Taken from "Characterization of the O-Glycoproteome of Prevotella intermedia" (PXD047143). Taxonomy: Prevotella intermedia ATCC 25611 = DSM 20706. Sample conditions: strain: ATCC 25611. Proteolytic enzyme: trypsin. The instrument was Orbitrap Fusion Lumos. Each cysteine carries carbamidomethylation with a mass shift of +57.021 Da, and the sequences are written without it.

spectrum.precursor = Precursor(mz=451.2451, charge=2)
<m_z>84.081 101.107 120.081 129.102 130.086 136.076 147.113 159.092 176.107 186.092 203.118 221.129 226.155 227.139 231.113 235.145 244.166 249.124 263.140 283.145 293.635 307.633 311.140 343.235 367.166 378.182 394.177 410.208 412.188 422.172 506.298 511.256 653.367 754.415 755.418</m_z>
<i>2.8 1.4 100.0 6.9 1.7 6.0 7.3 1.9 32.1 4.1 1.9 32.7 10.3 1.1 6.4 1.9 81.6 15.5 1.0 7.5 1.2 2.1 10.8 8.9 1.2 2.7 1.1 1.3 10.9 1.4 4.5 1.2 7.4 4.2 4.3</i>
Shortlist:
- FTFYVPK: very strong
Mods: none | Chemical formula: C47H64N8O10 | Error: +1.2 ppm | Explained intensity: 87% | Bond coverage: 6 of 6 | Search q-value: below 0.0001
Fragment matches:
- K-NH3 immonium, 84.081
- K immonium, 101.107
- F immonium, 120.081
- y1-H2O, 129.102
- y1-NH3, 130.086
- Y immonium, 136.076
- y1, 147.113
- a2, 221.129
- y2-H2O, 226.155
- y2-NH3, 227.139
- b2-H2O, 231.113
- int YV-CO, 235.145
- y2, 244.166
- b2, 249.124
- int YV, 263.140
- int FY-CO, 283.145
- int FY, 311.140
- y3, 343.235
- b3-H2O, 378.182
- int TFY-H2O, 394.177
- int FYV, 410.208
- int TFY, 412.188
- y4, 506.298
- int TFYV, 511.256
- y5, 653.367
- y6, 754.415